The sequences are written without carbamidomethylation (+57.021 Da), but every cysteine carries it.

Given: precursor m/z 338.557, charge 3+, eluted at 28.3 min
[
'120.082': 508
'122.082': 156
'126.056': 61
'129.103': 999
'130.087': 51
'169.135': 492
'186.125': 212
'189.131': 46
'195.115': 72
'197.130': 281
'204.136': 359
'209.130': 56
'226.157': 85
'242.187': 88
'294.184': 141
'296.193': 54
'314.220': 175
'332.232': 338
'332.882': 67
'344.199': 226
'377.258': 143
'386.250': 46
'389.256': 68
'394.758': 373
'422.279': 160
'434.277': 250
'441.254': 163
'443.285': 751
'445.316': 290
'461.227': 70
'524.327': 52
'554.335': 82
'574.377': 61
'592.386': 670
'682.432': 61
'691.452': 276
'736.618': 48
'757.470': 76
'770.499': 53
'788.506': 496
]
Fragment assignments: 204.136 [y2]; 332.232 [y3]; 445.316 [y4]; 592.386 [y5]; 691.452 [y6]; 788.506 [y7]; 394.758 [y7²⁺]; 443.285 [y8²⁺]; 226.157 [b2]; 422.279 [b4]; 682.432 [b6]; 186.125 [y2-H2O]; 314.220 [y3-H2O]; 209.130 [b2-NH3]; 332.882 [parent-NH3³⁺]; 169.135 [int. PV-CO]; 195.115 [int. PP]; 197.130 [int. PV]; 242.187 [int. LK]; 294.184 [int. PPV]; 344.199 [int. PVF]; 389.256 [int. FLK]; 441.254 [int. PPVF]; 554.335 [int. PPVFL]; 120.082 [immonium F]
Proposed peptides:
1. KPPVFLKKG - 0.99
Modifications: none; Chemical formula: C50H84N12O10; Intensity explained: 75%; Bonds covered: 7 of 8; Observed mass: 1012.649 Da

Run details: The sample was obtained from Homo sapiens. Fragmented using HCD.